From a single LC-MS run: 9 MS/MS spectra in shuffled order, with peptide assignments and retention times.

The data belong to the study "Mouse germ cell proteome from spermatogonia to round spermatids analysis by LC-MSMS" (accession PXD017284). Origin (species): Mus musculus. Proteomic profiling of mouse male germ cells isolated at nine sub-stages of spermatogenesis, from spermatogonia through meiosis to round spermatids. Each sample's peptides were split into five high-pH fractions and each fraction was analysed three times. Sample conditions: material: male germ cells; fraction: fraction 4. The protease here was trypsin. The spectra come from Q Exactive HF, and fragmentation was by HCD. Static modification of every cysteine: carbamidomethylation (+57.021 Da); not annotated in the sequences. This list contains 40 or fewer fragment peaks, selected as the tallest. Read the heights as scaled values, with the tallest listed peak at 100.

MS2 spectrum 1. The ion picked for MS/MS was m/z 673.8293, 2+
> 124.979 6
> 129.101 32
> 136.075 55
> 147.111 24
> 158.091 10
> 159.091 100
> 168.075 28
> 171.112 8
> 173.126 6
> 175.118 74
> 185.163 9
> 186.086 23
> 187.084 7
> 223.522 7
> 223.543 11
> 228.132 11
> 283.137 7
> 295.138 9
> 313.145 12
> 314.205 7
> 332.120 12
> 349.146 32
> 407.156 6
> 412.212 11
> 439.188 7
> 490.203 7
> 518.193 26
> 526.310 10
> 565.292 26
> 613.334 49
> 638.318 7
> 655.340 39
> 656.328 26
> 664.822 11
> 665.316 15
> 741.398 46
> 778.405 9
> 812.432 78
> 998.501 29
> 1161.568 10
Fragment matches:
m/z 175.12: y1
m/z 526.31: y4
m/z 613.33: y5
m/z 741.40: y6
m/z 812.43: y7
m/z 998.50: y8
m/z 1161.57: y9
m/z 186.09: b2
m/z 349.15: b3
m/z 168.08: b2-H2O
m/z 332.12: b3-NH3
m/z 518.19: b4-NH3
m/z 158.09: a2
m/z 664.82: precursor-H2O^2+
m/z 665.32: precursor-NH3^2+
m/z 136.08: immonium Y
m/z 159.09: immonium W
Sequences that fit:
1. QGYWAQSHTLR: near certain, 99%
RT (min): 34.1

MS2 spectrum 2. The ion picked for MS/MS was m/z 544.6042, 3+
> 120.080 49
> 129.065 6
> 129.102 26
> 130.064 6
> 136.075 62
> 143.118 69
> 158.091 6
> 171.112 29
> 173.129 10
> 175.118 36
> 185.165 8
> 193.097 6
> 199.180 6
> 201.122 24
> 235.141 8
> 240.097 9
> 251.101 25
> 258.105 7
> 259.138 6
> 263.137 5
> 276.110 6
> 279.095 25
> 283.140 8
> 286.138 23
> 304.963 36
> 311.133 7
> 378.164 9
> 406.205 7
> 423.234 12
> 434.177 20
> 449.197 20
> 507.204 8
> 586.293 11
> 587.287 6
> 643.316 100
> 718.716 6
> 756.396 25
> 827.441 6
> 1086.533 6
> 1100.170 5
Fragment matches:
m/z 175.12: y1
m/z 423.23: y3
m/z 586.29: y4
m/z 643.32: y5
m/z 756.40: y6
m/z 827.44: y7
m/z 171.11: b2
m/z 286.14: b3
m/z 449.20: b4
m/z 158.09: y1-NH3
m/z 259.14: y2-NH3
m/z 406.21: y3-NH3
m/z 143.12: a2
m/z 235.14: YV-CO internal
m/z 240.10: EQ-H2O internal
m/z 251.10: DY-CO internal
m/z 258.11: EQ internal
m/z 263.14: YV internal
m/z 279.10: DY internal
m/z 378.16: VDY internal
m/z 507.20: DYVE internal
m/z 120.08: immonium F
m/z 136.08: immonium Y
Sequences that fit:
1. AVDYVEQALGYFTR: near certain, 99%
RT (min): 83.7

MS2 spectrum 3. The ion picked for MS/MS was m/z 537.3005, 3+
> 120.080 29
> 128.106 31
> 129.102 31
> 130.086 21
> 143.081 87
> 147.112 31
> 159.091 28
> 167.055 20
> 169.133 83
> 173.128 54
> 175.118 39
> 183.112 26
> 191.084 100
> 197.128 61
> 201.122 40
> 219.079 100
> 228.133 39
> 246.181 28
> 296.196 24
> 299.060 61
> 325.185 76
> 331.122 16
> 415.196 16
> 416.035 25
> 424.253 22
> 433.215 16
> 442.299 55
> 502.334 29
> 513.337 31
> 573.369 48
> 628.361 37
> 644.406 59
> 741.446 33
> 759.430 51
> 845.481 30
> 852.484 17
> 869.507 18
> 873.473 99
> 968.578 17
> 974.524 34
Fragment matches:
m/z 147.11: y1
m/z 246.18: y2
m/z 173.13: y3^2+
m/z 442.30: y4
m/z 513.34: y5
m/z 628.36: y6
m/z 741.45: y7
m/z 869.51: y8
m/z 968.58: y9
m/z 219.08: b2
m/z 415.20: b4
m/z 129.10: y1-H2O
m/z 130.09: y1-NH3
m/z 852.48: y8-NH3
m/z 191.08: a2
m/z 296.20: VPV internal
m/z 325.19: PVQ internal
m/z 424.25: VPVQ internal
Sequences that fit:
1. SMVPVQVQLDAPVVK: near certain, 99%
RT (min): 68.3

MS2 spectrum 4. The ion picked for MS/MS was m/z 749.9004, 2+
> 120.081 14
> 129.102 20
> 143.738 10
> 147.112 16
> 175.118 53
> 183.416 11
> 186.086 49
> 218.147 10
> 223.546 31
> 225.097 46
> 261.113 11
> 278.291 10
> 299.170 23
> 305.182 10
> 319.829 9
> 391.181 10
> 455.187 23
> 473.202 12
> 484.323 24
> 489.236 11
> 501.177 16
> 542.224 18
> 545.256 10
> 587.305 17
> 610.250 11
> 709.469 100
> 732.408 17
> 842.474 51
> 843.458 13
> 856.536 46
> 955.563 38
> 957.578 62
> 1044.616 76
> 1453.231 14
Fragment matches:
m/z 175.12: y1
m/z 484.32: y4
m/z 709.47: y6
m/z 856.54: y7
m/z 957.58: y8
m/z 1044.62: y9
m/z 455.19: b4
m/z 542.22: b5
m/z 225.10: SH internal
m/z 120.08: immonium F
Sequences that fit:
1. TESHSTFPKPVLR: near certain, 99%
RT (min): 31.8

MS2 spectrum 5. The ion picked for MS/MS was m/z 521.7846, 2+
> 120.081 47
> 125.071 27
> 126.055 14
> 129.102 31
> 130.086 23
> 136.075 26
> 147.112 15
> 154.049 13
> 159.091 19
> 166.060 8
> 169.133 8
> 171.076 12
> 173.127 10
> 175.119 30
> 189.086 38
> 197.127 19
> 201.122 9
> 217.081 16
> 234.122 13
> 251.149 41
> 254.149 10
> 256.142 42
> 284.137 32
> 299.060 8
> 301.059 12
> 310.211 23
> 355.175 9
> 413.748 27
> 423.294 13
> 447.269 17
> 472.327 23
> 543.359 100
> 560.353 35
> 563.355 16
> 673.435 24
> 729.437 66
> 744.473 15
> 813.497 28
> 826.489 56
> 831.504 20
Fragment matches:
m/z 175.12: y1
m/z 472.33: y4
m/z 543.36: y5
m/z 729.44: y6
m/z 826.49: y7
m/z 413.75: y7^2+
m/z 217.08: b2
m/z 189.09: a2
m/z 355.18: PWA internal
m/z 159.09: immonium W
Sequences that fit:
1. SEPWAALLR: near certain, 99%
RT (min): 76.2

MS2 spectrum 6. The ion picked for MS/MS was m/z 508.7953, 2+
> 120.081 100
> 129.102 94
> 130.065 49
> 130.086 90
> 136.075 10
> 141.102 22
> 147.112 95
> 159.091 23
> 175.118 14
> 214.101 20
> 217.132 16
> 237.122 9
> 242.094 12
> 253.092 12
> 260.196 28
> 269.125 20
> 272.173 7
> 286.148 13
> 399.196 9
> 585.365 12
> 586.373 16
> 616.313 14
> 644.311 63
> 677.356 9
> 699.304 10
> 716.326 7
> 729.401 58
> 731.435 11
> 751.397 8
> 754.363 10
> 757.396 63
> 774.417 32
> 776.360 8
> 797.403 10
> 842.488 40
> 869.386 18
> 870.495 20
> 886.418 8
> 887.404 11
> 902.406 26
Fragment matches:
m/z 147.11: y1
m/z 260.20: y2
m/z 731.44: y7
m/z 286.15: b2
m/z 644.31: b6
m/z 757.40: b7
m/z 129.10: y1-H2O
m/z 130.09: y1-NH3
m/z 269.13: b2-NH3
m/z 729.40: a7
m/z 120.08: immonium F
Sequences that fit:
1. ERPGGFLLK: near certain, 98%
RT (min): 41.2

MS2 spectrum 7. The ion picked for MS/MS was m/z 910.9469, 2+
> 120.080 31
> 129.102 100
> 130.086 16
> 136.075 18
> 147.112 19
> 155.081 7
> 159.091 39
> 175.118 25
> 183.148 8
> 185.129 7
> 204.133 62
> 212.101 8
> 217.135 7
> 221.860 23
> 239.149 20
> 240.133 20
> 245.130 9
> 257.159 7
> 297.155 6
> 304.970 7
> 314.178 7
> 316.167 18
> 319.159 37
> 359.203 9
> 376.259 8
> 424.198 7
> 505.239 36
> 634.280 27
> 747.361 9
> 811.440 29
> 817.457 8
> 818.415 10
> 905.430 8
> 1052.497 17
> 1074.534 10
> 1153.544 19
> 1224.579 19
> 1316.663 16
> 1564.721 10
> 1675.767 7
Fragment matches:
m/z 147.11: y1
m/z 204.13: y2
m/z 319.16: y3
m/z 505.24: y4
m/z 634.28: y5
m/z 747.36: y6
m/z 905.43: y8
m/z 1052.50: y9
m/z 1153.54: y10
m/z 1224.58: y11
m/z 1564.72: y14
m/z 257.16: b2
m/z 314.18: b3
m/z 1074.53: b10
m/z 1316.66: b12
m/z 129.10: y1-H2O
m/z 130.09: y1-NH3
m/z 1675.77: y15-NH3
m/z 239.15: b2-H2O
m/z 240.13: b2-NH3
m/z 297.16: b3-NH3
m/z 155.08: GP internal
m/z 185.13: AI internal
m/z 120.08: immonium F
m/z 159.09: immonium W
Sequences that fit:
1. KQGPWATFSAIEWDGK: near certain, 99%
RT (min): 75.1

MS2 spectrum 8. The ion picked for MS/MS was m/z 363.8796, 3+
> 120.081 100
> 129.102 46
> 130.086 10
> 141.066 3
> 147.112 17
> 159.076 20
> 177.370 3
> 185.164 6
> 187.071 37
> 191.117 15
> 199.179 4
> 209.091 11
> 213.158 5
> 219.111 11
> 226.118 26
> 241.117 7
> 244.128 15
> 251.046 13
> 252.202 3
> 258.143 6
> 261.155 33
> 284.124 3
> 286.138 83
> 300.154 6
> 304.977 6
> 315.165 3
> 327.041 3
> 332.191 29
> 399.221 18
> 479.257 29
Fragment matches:
m/z 147.11: y1
m/z 261.16: y2
m/z 332.19: y3
m/z 479.26: y4
m/z 187.07: b2
m/z 286.14: b3
m/z 399.22: b4
m/z 129.10: y1-H2O
m/z 130.09: y1-NH3
m/z 244.13: y2-NH3
m/z 315.17: y3-NH3
m/z 159.08: a2
m/z 258.14: a3
m/z 185.16: VL-CO internal
m/z 191.12: FA-CO internal
m/z 213.16: VL internal
m/z 219.11: FA internal
m/z 120.08: immonium F
Sequences that fit:
1. DAVLLVFANK: near certain, 99%
RT (min): 73.0

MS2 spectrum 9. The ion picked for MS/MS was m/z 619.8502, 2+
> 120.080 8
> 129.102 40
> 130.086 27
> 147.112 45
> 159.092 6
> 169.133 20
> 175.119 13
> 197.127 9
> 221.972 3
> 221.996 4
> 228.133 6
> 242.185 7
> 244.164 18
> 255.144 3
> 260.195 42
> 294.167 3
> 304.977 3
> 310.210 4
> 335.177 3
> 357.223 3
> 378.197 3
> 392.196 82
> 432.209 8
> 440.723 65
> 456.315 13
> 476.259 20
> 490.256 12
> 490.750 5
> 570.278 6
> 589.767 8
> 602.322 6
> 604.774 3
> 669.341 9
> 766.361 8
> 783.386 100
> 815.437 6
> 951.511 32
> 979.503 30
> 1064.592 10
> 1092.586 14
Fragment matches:
m/z 147.11: y1
m/z 260.20: y2
m/z 456.32: y4
m/z 294.17: b2
m/z 570.28: b4
m/z 669.34: b5
m/z 335.18: b5^2+
m/z 783.39: b6
m/z 392.20: b6^2+
m/z 440.72: b7^2+
m/z 979.50: b8
m/z 490.26: b8^2+
m/z 1092.59: b9
m/z 129.10: y1-H2O
m/z 130.09: y1-NH3
m/z 242.19: y2-H2O
m/z 766.36: b6-NH3
m/z 432.21: b7-NH3^2+
m/z 951.51: a8
m/z 1064.59: a9
m/z 169.13: PV-CO internal
m/z 197.13: PV internal
m/z 310.21: PVL internal
m/z 120.08: immonium F
Sequences that fit:
1. HRFEVNPVLK: near certain, 99%
RT (min): 34.1